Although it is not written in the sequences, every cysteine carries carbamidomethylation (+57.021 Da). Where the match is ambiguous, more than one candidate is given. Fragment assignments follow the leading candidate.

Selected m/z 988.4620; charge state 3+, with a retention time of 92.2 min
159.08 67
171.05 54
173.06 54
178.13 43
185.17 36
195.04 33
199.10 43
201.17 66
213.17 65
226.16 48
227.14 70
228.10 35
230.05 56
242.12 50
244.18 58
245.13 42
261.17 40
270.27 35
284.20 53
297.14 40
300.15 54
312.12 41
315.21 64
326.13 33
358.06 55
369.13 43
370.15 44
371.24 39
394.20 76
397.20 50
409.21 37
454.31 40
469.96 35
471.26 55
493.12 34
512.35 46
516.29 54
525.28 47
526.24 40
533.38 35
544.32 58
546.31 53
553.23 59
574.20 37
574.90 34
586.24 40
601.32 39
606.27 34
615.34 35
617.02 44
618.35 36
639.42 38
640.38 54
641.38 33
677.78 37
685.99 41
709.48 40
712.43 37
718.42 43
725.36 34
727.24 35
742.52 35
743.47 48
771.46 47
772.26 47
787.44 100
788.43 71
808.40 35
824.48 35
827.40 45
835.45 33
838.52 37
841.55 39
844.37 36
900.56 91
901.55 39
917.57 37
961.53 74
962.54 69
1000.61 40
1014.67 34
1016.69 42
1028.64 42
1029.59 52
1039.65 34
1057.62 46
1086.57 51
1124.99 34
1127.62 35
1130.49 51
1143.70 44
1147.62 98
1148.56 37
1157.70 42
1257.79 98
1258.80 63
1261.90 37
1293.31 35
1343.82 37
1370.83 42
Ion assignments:
  409.21 y4
  546.31 y5
  961.53 y9
  1147.62 y11
  712.43 y13++
  244.18 b2
  640.38 b6
  787.44 b7
  900.56 b8
  1028.64 b9
  1143.70 b10
  1370.83 b12
  835.45 b15++
  1343.82 b24++
  901.55 b8 isotope
  1148.56 y11 isotope
Peptide candidates:
  KDPEGLFLQDNIVAEFSVDENGHMSAT	99%
Formula: C128H195N33O46S
Theoretical neutral mass: 2962.3655 Da
Precursor error: -0.4 ppm
Share of listed intensity explained: 19%
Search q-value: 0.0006

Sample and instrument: Cleavage enzyme: trypsin. Tandem mass spectra were obtained by HCD. Fragment tolerance: 0.5 m/z.